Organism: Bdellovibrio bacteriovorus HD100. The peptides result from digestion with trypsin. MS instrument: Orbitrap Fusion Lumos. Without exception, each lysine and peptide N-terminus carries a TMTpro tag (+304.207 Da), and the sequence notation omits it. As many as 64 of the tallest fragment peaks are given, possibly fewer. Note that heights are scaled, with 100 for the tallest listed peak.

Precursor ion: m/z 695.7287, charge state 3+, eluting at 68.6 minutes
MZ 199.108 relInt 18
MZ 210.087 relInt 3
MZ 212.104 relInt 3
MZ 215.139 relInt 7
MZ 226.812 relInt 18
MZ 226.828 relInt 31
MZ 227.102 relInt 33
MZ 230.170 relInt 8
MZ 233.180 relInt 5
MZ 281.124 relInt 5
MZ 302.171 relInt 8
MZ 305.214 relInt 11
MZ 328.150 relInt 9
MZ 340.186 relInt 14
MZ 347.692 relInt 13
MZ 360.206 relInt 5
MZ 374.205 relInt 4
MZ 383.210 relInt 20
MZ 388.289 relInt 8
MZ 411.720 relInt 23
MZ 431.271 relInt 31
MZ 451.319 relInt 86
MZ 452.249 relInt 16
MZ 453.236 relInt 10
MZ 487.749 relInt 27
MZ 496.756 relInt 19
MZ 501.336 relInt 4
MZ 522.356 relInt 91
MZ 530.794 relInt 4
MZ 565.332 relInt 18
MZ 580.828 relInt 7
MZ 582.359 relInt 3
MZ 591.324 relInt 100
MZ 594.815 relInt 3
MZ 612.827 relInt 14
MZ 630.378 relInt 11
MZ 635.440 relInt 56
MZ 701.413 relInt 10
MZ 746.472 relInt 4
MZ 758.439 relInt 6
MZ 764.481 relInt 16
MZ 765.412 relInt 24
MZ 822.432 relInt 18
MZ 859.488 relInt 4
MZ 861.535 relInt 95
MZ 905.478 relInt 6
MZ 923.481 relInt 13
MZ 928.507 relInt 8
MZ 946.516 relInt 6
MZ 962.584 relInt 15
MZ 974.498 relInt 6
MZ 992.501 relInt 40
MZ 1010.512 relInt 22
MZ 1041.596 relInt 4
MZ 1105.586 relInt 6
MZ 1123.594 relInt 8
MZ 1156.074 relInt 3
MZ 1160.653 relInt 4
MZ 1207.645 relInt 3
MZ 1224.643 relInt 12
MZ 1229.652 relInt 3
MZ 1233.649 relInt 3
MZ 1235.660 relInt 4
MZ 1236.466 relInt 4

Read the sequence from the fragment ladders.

A neutral mass of 2084.164 Da follows from the precursor at m/z 695.7287 with charge 3+.

Reading from the C-terminal end, the y series starts at water plus a proton (19.018):
y1 451.319: +432.301 = K(+304.21)
y2 522.356: +71.037 = A
y3 635.440: +113.084 = L/I
y4 764.481: +129.041 = E
y5 861.535: +97.054 = P
y6 962.584: +101.049 = T
Step from the last y ion to MH+: 1122.59 = an unresolved gap

We read the b series from the N-terminus, starting from a proton (1.007):
b1 452.249: +451.242 = M(+15.99) with the terminal +304.21
b2 565.332: +113.083 = L/I
b4 765.412: +200.080 = a gap, perhaps A + E, or C + P
b5 822.432: +57.020 = G
b6 923.481: +101.049 = T
b7 1010.512: +87.031 = S
b8 1123.594: +113.082 = L/I
b9 1224.643: +101.049 = T

Together the steps give M[+15.9949]L[200.080 Da]GTSLTPELAK, with each open stretch written as its mass. Leu and Ile weigh the same, so both are written L.

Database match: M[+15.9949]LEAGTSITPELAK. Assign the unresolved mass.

EA weighs 200.080, for the gap of 200.080.
Its calculated mass is 2084.168 Da, and the precursor gives 2084.164.

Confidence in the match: very high, 99%
Annotation:
451.319  y1
522.356  y2
635.440  y3
764.481  y4
861.535  y5
431.271  y5²⁺
962.584  y6
452.249  b1
565.332  b2
765.412  b4
822.432  b5
923.481  b6
1010.512  b7
1123.594  b8
1224.643  b9
746.472  y4-H2O
501.336  b2-CH4SO
630.378  b3-CH4SO
701.413  b4-CH4SO
758.439  b5-CH4SO
859.488  b6-CH4SO
905.478  b6-H2O
946.516  b7-CH4SO
992.501  b7-H2O
1105.586  b8-H2O
1160.653  b9-CH4SO
199.108  int(TP)
215.139  int(IT)
227.102  int(PE)
302.171  int(TSI)
328.150  int(TPE)
340.186  int(PEL)
305.214  tag ion